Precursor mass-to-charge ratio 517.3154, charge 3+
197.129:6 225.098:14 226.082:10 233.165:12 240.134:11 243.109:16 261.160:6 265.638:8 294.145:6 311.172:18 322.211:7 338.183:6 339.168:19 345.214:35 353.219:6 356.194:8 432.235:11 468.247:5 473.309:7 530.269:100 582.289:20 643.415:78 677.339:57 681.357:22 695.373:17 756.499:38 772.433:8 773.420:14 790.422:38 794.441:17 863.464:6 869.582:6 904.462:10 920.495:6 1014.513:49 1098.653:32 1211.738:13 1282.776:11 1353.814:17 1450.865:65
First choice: VPAALN(+0.98)NLIGLKPTK
Assignment confidence: 0.55
Not ruled out: VPAALNN(+0.98)LIGLKPTK (0.40)
Organism: Saccharomyces cerevisiae
Matched peaks for the first candidate:
  197.129 b2
  240.134 int PAA
  322.211 y6++
  345.214 y3
  353.219 int PAAL
  468.247 int PAALN(+0.98)
  473.309 y4
  582.289 int PAALN(+0.98)N
  643.415 y6
  681.357 b7
  756.499 y7
  794.441 b8
  869.582 y8
  1098.653 y10
  1211.738 y11
  1282.776 y12
  1353.814 y13
  1450.865 y14

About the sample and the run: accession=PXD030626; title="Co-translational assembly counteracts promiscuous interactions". This one is from Saccharomyces cerevisiae. Proteolysis: trypsin. The data come from Orbitrap Fusion Lumos. Multiply charged fragments may be listed at their singly charged m/z, since the data were charge-deconvoluted.